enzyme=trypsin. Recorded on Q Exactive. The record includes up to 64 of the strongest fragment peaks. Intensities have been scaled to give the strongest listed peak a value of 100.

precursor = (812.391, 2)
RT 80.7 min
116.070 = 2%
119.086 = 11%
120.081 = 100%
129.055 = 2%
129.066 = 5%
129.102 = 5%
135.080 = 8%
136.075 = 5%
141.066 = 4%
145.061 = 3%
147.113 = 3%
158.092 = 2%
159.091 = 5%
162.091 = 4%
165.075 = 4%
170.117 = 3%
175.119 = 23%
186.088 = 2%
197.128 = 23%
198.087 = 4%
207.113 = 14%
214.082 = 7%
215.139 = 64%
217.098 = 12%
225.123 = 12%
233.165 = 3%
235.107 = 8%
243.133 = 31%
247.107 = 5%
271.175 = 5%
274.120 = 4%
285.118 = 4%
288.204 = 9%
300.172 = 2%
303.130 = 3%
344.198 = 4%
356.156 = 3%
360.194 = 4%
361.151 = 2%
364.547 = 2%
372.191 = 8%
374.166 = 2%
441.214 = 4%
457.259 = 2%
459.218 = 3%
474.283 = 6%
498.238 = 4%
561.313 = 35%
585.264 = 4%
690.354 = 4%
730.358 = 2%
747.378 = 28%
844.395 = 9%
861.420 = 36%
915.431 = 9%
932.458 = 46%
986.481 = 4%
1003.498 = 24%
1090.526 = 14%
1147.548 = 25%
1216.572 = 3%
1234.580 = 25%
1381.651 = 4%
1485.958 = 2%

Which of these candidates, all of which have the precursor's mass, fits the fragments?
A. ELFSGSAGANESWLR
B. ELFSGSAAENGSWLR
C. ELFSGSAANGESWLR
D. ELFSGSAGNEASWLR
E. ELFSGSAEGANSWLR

ELFSGSAANGESWLR, listed as C. Ion types: b and y; matched: 12 for A, 12 for B, 14 for C, 11 for D and 11 for E.

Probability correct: 0.99
Assignments:
F immonium 120.081
internal-SG 145.061
y1-NH3 158.092
W immonium 159.091
y1 175.119
internal-AN 186.088
internal-FS-CO 207.113
a2 215.139
internal-FS-H2O 217.098
b2-H2O 225.123
internal-FS 235.107
b2 243.133
y2-NH3 271.175
internal-SW 274.120
y2 288.204
internal-WL 300.172
internal-SGSA 303.130
b3-H2O 372.191
y3-NH3 457.259
b4-H2O 459.218
y3 474.283
y4 561.313
y5 690.354
y6 747.378
y7-NH3 844.395
y7 861.420
y8-NH3 915.431
y8 932.458
y9 1003.498
y10 1090.526
y11 1147.548
y12-H2O 1216.572
y12 1234.580
y13 1381.651